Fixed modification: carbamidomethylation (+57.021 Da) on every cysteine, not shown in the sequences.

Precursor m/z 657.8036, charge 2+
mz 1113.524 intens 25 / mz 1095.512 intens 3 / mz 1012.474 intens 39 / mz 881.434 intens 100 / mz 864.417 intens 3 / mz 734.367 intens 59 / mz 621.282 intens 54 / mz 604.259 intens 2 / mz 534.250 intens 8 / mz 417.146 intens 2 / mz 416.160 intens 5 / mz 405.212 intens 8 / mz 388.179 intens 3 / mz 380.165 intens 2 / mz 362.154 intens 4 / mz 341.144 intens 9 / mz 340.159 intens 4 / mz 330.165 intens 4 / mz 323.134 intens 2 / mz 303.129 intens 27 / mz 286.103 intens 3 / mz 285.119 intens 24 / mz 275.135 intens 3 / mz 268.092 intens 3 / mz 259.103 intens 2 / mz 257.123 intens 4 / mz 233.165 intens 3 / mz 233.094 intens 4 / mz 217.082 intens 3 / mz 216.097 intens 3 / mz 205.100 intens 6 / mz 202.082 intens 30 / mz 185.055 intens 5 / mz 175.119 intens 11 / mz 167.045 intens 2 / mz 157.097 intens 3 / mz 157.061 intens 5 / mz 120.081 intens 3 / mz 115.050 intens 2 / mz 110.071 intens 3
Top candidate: SNTMFISETER (confidence 99%)
Mods: none
Calculated monoisotopic mass: 1313.5922 Da
Precursor mass error: +0.4 ppm
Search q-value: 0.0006
Annotated peaks: F immonium 120.081, y_1 175.119, b_2-17 185.055, b_2 202.082, internal-TM-28 205.100, internal-NT 216.097, internal-SE 217.082, internal-TM 233.094, a_3 275.135, b_3-18 285.119, b_3-17 286.103, b_3 303.129, internal-ISE 330.165, internal-TMF-18 362.154, internal-TMF 380.165, y_3-17 388.179, y_3 405.212, b_4-18 416.160, b_4-17 417.146, y_4 534.250, y_5-17 604.259, y_5 621.282, y_6 734.367, y_7 881.434, y_8 1012.474, y_9-18 1095.512, y_9 1113.524

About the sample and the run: The protease used was trypsin. Spectra from Orbitrap Fusion Lumos.